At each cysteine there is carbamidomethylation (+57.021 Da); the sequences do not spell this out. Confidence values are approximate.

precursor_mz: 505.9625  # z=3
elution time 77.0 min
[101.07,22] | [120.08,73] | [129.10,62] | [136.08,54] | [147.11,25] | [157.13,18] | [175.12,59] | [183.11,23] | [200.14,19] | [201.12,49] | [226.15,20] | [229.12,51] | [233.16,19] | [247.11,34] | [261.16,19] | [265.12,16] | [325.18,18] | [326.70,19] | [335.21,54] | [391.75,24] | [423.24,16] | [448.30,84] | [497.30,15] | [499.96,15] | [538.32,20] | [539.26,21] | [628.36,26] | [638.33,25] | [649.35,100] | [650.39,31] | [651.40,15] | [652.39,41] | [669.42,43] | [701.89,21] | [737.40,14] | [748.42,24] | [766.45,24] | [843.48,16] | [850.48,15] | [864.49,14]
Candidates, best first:
* QVNVPKLVVFMNK (0.99)
Mods: none; Formula: C70H118N18O17S; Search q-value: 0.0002; Source protein: Elongation factor Tu (tuf, A0A4Q5HIY9); Organism: Bacteroides intestinalis; Measured neutral mass: 1514.866 Da; Residues the ladder does not order: Q1-V4, P5-K6, F10-M11
Assigned peaks: 120.08 -> immonium F, 129.10 -> y(1)-18, 628.36 -> b(11)^2, 638.33 -> y(5), 147.11 -> y(1), 101.07 -> a(1), 539.26 -> y(4), 538.32 -> y(9)^2, 200.14 -> a(2), 261.16 -> y(2), 423.24 -> b(4)-18, 499.96 -> p-18^3, 850.48 -> y(7), 737.40 -> y(6)

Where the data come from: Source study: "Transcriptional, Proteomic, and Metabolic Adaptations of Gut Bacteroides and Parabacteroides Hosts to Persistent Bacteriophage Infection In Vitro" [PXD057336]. Digestion of the proteins employed trypsin. Fragmentation was carried out by HCD, with Orbitrap Exploris 480 as the instrument.